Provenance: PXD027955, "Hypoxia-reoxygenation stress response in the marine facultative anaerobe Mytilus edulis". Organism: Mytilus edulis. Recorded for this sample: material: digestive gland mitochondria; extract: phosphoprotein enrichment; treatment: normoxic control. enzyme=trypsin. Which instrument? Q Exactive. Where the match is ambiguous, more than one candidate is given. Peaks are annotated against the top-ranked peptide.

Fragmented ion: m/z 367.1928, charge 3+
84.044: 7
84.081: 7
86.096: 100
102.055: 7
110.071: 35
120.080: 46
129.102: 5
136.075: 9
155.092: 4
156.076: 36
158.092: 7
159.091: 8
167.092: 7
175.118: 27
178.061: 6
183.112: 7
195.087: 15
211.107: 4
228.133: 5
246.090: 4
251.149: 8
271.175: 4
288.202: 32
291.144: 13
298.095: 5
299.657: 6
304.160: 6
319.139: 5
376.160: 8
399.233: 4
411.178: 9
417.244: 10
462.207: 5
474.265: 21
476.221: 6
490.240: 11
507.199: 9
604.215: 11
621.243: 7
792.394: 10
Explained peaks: y(1) 175.12 | y(2) 288.20 | y(3) 417.24 | y(4) 474.27 | y(7) 792.39 | y(1)-NH3 158.09 | y(2)-NH3 271.18 | y(3)-H2O 399.23 | b(5)-NH3 462.21 | GH-CO internal 167.09 | GH internal 195.09 | GNF internal 319.14 | GNFG internal 376.16 | E-H2O immonium 84.04 | L/I immonium 86.10 | E immonium 102.06 | H immonium 110.07 | F immonium 120.08
Candidate peptides:
  IGHGNFGEIR, near certain, 99%
Mods: none
Order not shown by the fragments: I1-H3, G4-F6